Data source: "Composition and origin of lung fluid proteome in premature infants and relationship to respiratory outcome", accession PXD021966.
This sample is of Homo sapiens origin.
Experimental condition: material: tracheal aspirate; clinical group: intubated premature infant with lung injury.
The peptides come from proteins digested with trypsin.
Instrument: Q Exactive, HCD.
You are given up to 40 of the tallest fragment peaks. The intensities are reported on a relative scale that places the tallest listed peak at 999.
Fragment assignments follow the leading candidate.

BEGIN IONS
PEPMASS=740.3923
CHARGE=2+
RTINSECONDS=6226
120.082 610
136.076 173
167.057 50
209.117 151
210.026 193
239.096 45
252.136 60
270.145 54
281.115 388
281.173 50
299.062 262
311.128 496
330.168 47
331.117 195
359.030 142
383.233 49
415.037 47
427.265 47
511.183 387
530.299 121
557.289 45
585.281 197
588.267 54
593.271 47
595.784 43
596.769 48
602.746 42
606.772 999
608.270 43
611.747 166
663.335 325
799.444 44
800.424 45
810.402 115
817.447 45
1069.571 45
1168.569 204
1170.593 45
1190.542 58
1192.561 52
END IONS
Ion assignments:
* 281.115 = y2
* 663.335 = y6
* 810.402 = y7
* 330.168 = b3
* 557.289 = b5
* 817.447 = b7
* 799.444 = b7-H2O
* 800.424 = b7-NH3
* 1069.571 = b10-NH3
* 252.136 = internal PAT-H2O
* 270.145 = internal PAT
* 530.299 = internal PATLF
* 120.082 = Imm-F
Sequence: IDTINLFPATLFD (prob. 85%); something unlisted (prob. 15%)
Theoretical neutral mass: 1478.7657 Da
Bond coverage: 5 of 12
Source protein: Ceruloplasmin (CP, P00450)
Organism: Homo sapiens
Neutral mass: 1478.770 Da
Residues whose order the peaks leave open: I1-T3, I4-N5, P8-L11, F12-D13